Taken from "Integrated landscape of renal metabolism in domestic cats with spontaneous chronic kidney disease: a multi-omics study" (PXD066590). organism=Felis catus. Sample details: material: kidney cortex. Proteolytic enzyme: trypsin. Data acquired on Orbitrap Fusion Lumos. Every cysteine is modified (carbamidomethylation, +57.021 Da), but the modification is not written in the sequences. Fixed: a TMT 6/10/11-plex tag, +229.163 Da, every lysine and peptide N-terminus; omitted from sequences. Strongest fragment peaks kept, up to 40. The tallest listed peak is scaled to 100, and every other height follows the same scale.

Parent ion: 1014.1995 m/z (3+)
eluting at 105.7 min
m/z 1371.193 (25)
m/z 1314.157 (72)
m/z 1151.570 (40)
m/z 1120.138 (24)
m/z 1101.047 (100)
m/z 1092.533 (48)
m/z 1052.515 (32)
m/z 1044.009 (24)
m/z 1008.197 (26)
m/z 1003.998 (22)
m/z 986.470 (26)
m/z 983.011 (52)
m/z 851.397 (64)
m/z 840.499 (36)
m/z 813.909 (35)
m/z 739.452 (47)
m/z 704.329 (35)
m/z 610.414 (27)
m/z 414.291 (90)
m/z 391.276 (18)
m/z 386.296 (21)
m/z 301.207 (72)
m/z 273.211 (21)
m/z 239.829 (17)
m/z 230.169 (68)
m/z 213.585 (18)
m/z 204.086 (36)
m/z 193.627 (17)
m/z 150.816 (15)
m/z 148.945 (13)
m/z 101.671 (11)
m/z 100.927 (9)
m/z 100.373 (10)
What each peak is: y16++ = 813.91 | y20++ = 1004.00 | y21++ +P = 1052.52 | y22++ +P = 1101.05 | y23++ +T = 1151.57 | y26++ +PVE = 1314.16 | b1 +A = 301.21 | b2 +L = 414.29 | b4 +PV = 610.41 | b5 +E = 739.45 | b6 +T = 840.50 | y21-NH3++ = 1044.01 | y22-NH3++ = 1092.53 | a1 = 273.21 | a2 = 386.30 | parent-H2O+++ = 1008.20 | intact tag = 230.17
Proposed sequence: ALPVETPPPGPEGAPSAPRPVPGACFSR
Certainty: high
Mods: only the fixed ones | Monoisotopic mass: 3039.5803 Da | Error: -1.2 ppm | Intensity explained: 67% | Neutral mass: 3039.577 Da | Residues whose order the peaks leave open: P3-V4, P9-E12, G13-R28